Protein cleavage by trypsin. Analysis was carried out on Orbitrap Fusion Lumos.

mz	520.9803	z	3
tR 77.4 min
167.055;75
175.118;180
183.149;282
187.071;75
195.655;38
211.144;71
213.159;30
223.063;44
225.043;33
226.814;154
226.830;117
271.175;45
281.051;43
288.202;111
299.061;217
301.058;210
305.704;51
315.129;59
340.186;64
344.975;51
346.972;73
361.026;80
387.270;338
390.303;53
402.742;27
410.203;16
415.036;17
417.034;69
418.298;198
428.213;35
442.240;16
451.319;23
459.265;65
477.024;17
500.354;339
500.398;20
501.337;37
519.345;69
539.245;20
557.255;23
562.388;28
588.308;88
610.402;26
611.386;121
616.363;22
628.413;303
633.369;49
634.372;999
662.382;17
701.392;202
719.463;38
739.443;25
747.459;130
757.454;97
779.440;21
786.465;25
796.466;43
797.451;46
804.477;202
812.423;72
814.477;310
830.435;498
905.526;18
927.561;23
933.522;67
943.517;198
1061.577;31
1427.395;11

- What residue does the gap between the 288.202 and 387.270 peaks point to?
  That is a gap of 99.068, so it matches valine (V) (residue mass 99.068).

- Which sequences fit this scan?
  {"[+304.2071]-ITDLGEQIVIR": "firm, 99%"}

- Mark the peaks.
  175.118 is y1, 187.071 is int(GE), 213.159 is int(IV), 271.175 is y2-17, 288.202 is y2, 315.129 is int(GEQ), 387.270 is y3, 390.303 is a1, 418.298 is b1, 428.213 is int(LGEQ), 500.354 is y4, 501.337 is b2-18, 519.345 is b2, 611.386 is y5-17, 616.363 is b3-18, 628.413 is y5, 634.372 is b3, 719.463 is a4, 739.443 is y6-18, 747.459 is b4, 757.454 is y6, 786.465 is b5-18, 796.466 is y7-18, 797.451 is y7-17, 804.477 is b5, 814.477 is y7, 905.526 is a6, 927.561 is y8, 933.522 is b6, 1061.577 is b7